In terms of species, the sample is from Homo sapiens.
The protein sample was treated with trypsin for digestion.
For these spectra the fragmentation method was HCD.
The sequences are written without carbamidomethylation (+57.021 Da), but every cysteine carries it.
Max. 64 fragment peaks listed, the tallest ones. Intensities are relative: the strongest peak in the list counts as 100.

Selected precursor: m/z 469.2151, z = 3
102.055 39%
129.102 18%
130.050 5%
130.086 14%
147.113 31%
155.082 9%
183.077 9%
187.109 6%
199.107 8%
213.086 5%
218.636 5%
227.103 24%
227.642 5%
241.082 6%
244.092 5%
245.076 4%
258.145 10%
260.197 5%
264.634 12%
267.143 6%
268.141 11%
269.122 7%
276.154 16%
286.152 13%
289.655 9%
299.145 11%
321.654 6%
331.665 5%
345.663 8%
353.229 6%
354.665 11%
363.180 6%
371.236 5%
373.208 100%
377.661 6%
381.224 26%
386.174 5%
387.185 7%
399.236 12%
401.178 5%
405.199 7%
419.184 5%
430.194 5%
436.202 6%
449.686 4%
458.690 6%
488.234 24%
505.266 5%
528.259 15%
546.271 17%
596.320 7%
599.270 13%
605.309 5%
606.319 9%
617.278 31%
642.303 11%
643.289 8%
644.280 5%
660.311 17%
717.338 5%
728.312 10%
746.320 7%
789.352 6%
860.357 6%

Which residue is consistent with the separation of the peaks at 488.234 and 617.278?
The gap comes to 129.044. The residue that fits is glutamate (E), residue mass 129.043.

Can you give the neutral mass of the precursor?
A neutral mass of 1404.623 Da follows from (m/z − 1.00728) × 3.

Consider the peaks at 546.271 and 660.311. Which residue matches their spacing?
Peak-to-peak difference 114.040; matches asparagine (N), residue mass 114.043.

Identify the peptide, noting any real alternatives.
ERIM(+15.99)NEEDPEK 0.99

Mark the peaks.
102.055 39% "a(1)"
129.102 18% "y(1)-H2O"
130.050 5% "?"
130.086 14% "y(1)-NH3"
147.113 31% "y(1)"
155.082 9% "?"
183.077 9% "?"
187.109 6% "y(3)++"
199.107 8% "PE-CO internal"
213.086 5% "DP internal"
218.636 5% "?"
227.103 24% "PE internal"
227.642 5% "?"
241.082 6% "?"
244.092 5% "NE internal"
245.076 4% "ED internal"
258.145 10% "y(2)-H2O"
260.197 5% "?"
264.634 12% "b(4)-H2O++"
267.143 6% "?"
268.141 11% "b(2)-H2O"
269.122 7% "b(2)-NH3"
276.154 16% "y(2)"
286.152 13% "b(2)"
289.655 9% "?"
299.145 11% "?"
321.654 6% "b(5)-H2O++"
331.665 5% "?"
345.663 8% "?"
353.229 6% "?"
354.665 11% "?"
363.180 6% "?"
371.236 5% "a(3)"
373.208 100% "y(3)"
377.661 6% "?"
381.224 26% "b(3)-H2O"
386.174 5% "b(6)-H2O++"
387.185 7% "?"
399.236 12% "b(3)"
401.178 5% "?"
405.199 7% "?"
419.184 5% "?"
430.194 5% "?"
436.202 6% "?"
449.686 4% "?"
458.690 6% "?"
488.234 24% "y(4)"
505.266 5% "?"
528.259 15% "b(4)-H2O"
546.271 17% "b(4)"
596.320 7% "?"
599.270 13% "y(5)-H2O"
605.309 5% "?"
606.319 9% "?"
617.278 31% "y(5)"
642.303 11% "b(5)-H2O"
643.289 8% "b(5)-NH3"
644.280 5% "?"
660.311 17% "b(5)"
717.338 5% "?"
728.312 10% "y(6)-H2O"
746.320 7% "y(6)"
789.352 6% "b(6)"
860.357 6% "y(7)"